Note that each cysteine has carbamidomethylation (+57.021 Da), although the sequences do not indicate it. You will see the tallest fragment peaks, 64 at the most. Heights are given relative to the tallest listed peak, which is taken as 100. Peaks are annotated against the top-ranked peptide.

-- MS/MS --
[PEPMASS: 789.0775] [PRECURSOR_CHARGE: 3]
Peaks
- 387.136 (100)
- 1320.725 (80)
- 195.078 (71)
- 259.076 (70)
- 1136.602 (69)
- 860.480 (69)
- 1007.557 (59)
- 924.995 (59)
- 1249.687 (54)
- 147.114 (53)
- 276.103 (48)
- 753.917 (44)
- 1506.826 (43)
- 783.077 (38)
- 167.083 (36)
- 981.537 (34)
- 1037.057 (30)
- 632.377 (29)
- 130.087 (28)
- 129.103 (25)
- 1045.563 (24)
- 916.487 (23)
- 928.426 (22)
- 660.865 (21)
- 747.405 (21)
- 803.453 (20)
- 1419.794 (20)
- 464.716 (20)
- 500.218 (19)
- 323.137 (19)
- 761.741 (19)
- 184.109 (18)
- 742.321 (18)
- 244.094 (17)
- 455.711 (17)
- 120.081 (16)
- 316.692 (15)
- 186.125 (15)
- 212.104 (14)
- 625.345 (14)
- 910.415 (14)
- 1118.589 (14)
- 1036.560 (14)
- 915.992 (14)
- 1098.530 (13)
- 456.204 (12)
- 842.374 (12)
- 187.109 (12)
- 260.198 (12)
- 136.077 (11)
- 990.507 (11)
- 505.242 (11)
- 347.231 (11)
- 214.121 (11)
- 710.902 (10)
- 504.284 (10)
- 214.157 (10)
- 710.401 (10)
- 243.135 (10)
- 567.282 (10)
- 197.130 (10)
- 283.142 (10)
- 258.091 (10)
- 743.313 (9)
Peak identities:
ion	m/z
y1	147.114
y2	260.198
y3	347.231
y5	632.377
y5++	316.692
y6	747.405
y8	1007.557
y8++	504.284
y9	1136.602
y10	1249.687
y10++	625.345
y11	1320.725
y11++	660.865
y12	1419.794
y12++	710.401
y13	1506.826
y13++	753.917
y14++	803.453
y16++	924.995
y17++	981.537
y18++	1045.563
b2	276.103
y1-H2O	129.103
y1-NH3	130.087
y9-H2O	1118.589
y16-H2O++	915.992
y16-NH3++	916.487
y18-H2O++	1036.560
y18-NH3++	1037.057
b2-CH4SO	212.104
b2-H2O	258.091
b2-NH3	259.076
b3-NH3	387.136
b4-NH3	500.218
b6-H2O	742.321
b6-NH3	743.313
b7-NH3	842.374
b8-H2O	928.426
b10-H2O	1098.530
p-H2O+++	783.077
int. NV-CO	186.125
int. VS	187.109
int. NV	214.121
int. LE	243.135
int. EN	244.094
F immonium	120.081
y12++ isotope	710.902
Likeliest peptide: QM(+15.99)QLENVSVALEFLDRESIK (confident)
Molecular formula: C102H169N27O35S
Mass error: +4.7 ppm
Intensity explained: 78%
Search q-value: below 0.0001
Order not shown by the fragments: Q1-M2, E5-N6, F13-L14, R16-E17

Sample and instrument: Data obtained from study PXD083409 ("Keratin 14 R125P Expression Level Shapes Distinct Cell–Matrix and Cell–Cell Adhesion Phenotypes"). The sample analysed here came from Homo sapiens. The sample: material: integrin adhesion complexes from keratinocytes; time: 72 h culture; extract: DTBP-crosslinked integrin adhesion complex isolation, in-gel trypsin digestion. Cleaved with trypsin. What were the spectra measured on? Q Exactive HF.